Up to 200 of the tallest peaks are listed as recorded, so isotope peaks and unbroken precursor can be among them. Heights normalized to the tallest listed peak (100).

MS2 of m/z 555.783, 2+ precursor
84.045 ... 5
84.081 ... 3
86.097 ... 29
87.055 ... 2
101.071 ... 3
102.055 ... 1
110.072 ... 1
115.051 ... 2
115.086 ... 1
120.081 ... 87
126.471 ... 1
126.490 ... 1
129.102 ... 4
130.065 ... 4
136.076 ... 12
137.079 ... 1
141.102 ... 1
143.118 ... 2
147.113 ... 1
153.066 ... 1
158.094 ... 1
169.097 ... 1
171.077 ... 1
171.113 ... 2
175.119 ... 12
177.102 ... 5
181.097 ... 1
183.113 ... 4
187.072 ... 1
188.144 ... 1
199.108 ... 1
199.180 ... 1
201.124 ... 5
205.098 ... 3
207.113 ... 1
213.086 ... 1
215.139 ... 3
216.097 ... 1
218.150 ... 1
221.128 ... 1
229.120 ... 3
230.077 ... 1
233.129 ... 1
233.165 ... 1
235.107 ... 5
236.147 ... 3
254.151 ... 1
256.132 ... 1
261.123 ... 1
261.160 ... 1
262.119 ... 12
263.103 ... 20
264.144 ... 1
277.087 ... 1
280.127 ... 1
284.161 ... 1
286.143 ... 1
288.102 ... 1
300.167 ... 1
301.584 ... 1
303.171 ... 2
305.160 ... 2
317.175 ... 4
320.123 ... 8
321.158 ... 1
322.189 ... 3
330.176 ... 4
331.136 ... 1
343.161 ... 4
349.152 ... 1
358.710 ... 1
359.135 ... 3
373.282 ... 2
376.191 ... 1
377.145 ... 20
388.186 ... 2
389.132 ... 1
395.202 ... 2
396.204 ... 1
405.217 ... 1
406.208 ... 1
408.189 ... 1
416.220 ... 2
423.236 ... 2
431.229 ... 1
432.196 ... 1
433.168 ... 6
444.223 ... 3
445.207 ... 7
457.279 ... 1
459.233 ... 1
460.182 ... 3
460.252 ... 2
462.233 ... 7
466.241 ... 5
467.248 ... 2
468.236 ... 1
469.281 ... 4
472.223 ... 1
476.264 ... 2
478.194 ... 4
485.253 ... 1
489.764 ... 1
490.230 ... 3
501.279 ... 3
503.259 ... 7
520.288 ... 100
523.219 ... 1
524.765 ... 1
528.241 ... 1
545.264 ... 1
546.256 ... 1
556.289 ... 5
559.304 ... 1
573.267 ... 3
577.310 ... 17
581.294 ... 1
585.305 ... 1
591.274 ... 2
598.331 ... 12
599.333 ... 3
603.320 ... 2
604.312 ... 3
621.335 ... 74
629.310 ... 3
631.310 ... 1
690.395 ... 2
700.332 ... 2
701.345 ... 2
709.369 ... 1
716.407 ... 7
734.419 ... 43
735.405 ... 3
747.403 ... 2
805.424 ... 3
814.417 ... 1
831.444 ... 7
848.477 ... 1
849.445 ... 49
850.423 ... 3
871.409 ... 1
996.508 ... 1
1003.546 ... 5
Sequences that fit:
1) GGFDLTPTFR, secure
Theoretical neutral mass: 1109.5506 Da; Share of listed intensity explained: 71%; Bond coverage: 8 of 9; Protein's organism: Sordaria macrospora; Neutral mass: 1109.551 Da; Cleavage: one end was not made by the enzyme; Order taken from the database: none
Peak identities:
  86.097 immonium L/I
  87.055 a2
  115.051 b2
  120.081 immonium F
  158.094 y1-NH3
  171.113 int TP-CO
  175.119 y1
  177.102 int GF-CO
  181.097 int TP-H2O
  199.108 int TP
  201.124 int DL-CO
  205.098 int GF
  215.139 int LT
  229.120 int DL
  235.107 int FD-CO
  262.119 b3
  263.103 int FD
  305.160 y2-NH3
  320.123 int GFD
  322.189 y2
  349.152 a4
  358.710 y6-H2O(2+)
  359.135 b4-H2O
  377.145 b4
  406.208 y3-NH3
  416.220 y7-H2O(2+)
  423.236 y3
  462.233 a5
  472.223 b5-H2O
  490.230 b5
  503.259 y4-NH3
  520.288 y4
  573.267 b6-H2O
  591.274 b6
  603.320 y5-H2O
  604.312 y5-NH3
  621.335 y5
  716.407 y6-H2O
  734.419 y6
  849.445 y7
  996.508 y8

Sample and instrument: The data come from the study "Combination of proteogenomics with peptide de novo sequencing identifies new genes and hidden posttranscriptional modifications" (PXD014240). Material from Sordaria macrospora was analysed. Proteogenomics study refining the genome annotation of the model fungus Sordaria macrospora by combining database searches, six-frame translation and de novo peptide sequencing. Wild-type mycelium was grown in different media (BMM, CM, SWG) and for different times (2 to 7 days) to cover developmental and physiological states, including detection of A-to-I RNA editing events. Conditions of this sample: strain: R19027 (wild type); genotype: wild type; genome: PRJNA391581; material: mycelium; time: 7 days; medium: BMM liquid medium; method: trypsin digestion, pH 8. Protease used: trypsin.